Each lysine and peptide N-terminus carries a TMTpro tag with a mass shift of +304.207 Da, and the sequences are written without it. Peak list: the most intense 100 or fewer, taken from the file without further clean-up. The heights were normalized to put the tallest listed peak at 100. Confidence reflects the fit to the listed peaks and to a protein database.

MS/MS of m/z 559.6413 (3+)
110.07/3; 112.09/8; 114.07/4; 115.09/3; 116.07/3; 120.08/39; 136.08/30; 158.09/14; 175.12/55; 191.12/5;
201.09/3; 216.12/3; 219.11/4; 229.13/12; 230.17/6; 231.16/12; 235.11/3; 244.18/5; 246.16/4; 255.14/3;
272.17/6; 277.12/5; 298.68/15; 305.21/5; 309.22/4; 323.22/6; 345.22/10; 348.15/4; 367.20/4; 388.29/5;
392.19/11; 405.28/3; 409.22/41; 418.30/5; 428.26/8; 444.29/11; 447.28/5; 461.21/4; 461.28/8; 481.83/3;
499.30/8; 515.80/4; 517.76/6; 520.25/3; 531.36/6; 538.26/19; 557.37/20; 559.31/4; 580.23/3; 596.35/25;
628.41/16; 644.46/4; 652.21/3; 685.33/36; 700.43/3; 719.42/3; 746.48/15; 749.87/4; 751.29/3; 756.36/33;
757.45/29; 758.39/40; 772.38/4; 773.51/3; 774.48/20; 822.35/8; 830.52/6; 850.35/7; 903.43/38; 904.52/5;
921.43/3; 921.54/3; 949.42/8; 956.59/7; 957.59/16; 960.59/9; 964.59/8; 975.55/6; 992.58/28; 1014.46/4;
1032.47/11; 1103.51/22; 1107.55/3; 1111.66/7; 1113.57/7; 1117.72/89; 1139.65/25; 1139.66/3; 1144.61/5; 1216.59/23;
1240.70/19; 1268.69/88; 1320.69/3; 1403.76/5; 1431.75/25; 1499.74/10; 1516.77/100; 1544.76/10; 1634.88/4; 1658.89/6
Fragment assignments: 175.12 (y1), 246.16 (y2), 409.22 (y3), 538.26 (y4), 685.33 (y5), 756.36 (y6), 903.43 (y7), 1032.47 (y8), 1103.51 (y9), 1216.59 (y10), 231.16 (b1^2+), 323.22 (b3^2+), 774.48 (b4), 921.54 (b5), 461.28 (b5^2+), 992.58 (b6), 1139.65 (b7), 1268.69 (b8), 1431.75 (b9), 158.09 (y1-NH3), 229.13 (y2-NH3), 392.19 (y3-NH3), 520.25 (y4-H2O), 1014.46 (y8-H2O), 557.37 (b2-NH3), 628.41 (b3-NH3), 757.45 (b4-NH3), 904.52 (b5-NH3), 975.55 (b6-NH3), 746.48 (a4), 964.59 (a6), 1111.66 (a7), 1240.70 (a8), 1403.76 (a9), 191.12 (FA-CO internal), 201.09 (AE internal), 219.11 (FA internal), 235.11 (YA internal), 277.12 (EF internal), 348.15 (AEF internal), 112.09 (imm. R-NH3), 120.08 (imm. F), 136.08 (imm. Y), 305.21 (intact tag)
Peptide: RIAEFAFEYAR, almost certain, 99%
Mods: only the fixed ones
Molecular formula: C72[13C]7H118N18[15N]2O20
Precursor mass error: +0.8 ppm
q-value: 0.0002

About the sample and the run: Sample source (organism): Mus musculus. Experimental condition: strain: C57BL/6J; genotype: wild type; mixed in run: ages 6, 15, 24 and 30 months. Digestion was done with trypsin. Instrument: Orbitrap Fusion Lumos.